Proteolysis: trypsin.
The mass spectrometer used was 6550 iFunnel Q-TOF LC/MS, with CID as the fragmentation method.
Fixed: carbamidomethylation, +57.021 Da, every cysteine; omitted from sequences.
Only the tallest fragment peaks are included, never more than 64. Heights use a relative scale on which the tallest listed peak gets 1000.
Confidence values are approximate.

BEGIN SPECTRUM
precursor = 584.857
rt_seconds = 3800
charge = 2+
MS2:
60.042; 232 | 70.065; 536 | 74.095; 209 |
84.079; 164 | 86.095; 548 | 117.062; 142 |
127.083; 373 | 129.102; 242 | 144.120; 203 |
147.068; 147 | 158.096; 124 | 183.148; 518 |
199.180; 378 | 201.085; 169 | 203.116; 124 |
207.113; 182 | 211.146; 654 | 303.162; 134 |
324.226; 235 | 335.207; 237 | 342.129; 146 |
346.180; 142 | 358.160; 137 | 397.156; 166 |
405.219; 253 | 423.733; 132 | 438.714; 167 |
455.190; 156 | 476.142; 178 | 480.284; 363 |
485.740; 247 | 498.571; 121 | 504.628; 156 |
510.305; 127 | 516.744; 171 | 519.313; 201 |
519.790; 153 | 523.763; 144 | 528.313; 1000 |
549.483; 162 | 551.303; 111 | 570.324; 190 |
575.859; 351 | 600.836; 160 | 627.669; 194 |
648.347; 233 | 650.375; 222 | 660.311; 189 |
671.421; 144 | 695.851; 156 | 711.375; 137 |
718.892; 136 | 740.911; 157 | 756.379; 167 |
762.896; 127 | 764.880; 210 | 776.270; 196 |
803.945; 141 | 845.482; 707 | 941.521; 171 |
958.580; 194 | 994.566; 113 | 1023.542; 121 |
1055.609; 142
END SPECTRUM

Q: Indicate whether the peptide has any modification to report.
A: Negative.

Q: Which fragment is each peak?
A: y3+ +GNR = 346.180 | y6+ +LVI = 671.421 | y8+ +SS = 845.482 | y9+ +L = 958.580 | y10+ +P = 1055.609 | y10++ = 528.313 | b2+ +IP = 211.146 | b3+ +L = 324.226 | y10-H2O++ = 519.313 | b5-H2O+ = 480.284 | a2+ = 183.148 | precursor-H2O++ = 575.859 | imm(P) = 70.065 | imm(L/I) = 86.095

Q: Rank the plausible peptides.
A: IPLSSLVIGNR 0.98

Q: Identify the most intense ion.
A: The peak at m/z 528.313 is assigned to y10++, which represents the last 10 residues (PLSSLVIGNR), charge 2+.

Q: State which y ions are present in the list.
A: y3, y6, y8, y9 and y10.